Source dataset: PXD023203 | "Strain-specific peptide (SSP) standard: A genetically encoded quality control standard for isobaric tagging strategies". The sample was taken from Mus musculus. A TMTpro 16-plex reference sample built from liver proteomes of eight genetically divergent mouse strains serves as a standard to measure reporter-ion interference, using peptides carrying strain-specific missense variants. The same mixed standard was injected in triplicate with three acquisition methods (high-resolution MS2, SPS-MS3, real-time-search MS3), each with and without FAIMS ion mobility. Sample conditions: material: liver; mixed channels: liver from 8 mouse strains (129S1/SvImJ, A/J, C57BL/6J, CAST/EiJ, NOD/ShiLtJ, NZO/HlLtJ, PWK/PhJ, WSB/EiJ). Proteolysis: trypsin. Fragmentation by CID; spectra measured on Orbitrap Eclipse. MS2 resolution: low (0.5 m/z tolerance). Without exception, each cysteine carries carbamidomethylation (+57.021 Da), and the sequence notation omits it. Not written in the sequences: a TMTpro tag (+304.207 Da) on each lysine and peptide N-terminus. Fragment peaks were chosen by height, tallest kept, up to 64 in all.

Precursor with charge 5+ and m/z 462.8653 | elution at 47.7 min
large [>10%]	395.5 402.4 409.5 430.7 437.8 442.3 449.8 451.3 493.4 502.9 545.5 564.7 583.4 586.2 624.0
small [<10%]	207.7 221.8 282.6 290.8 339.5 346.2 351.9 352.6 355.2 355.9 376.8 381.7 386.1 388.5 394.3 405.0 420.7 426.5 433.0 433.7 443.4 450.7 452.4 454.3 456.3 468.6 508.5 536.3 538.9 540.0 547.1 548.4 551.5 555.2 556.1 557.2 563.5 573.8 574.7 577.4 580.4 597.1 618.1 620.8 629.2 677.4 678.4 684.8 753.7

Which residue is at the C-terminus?
Lysine (K)

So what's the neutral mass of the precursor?
Result 2309.290 Da; calc: (m/z − 1.00728) × 5.

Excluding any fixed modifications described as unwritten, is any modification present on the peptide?
None to report.

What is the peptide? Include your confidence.
HISFHQEQGHQLLK
Conf.: 98%

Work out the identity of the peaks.
- b4(2+) or b7(3+), 395.5
- b1, 442.3
- b1 13C, 443.4
- y1, 451.3
- y1 13C, 452.4
- b10(3+), 502.9
- b11(3+), 545.5
- y11(3+), 557.2
- y7(2+) or y2, 564.7
- b7-18(2+) or b12(3+), 583.4
- y12(3+), 586.2
- y13(3+), 624.0